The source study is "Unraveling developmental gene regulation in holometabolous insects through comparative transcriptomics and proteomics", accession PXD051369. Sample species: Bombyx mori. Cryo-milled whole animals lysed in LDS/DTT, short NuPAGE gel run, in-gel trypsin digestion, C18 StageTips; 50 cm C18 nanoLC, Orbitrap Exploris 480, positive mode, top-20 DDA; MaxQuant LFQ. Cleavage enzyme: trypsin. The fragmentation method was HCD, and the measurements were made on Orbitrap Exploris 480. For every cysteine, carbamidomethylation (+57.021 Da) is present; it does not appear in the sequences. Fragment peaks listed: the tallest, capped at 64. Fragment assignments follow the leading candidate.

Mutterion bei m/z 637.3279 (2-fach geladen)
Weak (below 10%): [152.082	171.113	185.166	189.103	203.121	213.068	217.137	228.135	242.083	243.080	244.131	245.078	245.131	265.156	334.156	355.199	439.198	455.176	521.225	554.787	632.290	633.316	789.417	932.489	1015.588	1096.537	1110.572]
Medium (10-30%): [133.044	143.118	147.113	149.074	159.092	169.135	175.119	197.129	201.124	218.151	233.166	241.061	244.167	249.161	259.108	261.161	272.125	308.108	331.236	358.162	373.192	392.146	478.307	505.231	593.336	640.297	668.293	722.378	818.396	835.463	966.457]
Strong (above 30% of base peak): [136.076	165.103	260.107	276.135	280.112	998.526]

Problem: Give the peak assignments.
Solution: 147.113 -> y1, 218.151 -> y2, 331.236 -> y3, 478.307 -> y4, 593.336 -> y5, 722.378 -> y6, 835.463 -> y7, 998.526 -> y8, 276.135 -> b2, 439.198 -> b3, 201.124 -> y2-NH3, 554.787 -> y9-H2O++, 259.108 -> b2-NH3, 358.162 -> int IED, 392.146 -> int EDF, 505.231 -> int IEDF, 521.225 -> int YIED, 136.076 -> immonium Y

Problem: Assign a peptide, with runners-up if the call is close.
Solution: FQYIEDFIAK, very strong

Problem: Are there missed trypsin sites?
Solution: Missed cleavages: none.

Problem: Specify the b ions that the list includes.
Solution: b2 and b3.

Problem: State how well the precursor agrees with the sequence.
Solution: Calculated m/z: 637.3268; error: +1.7 ppm.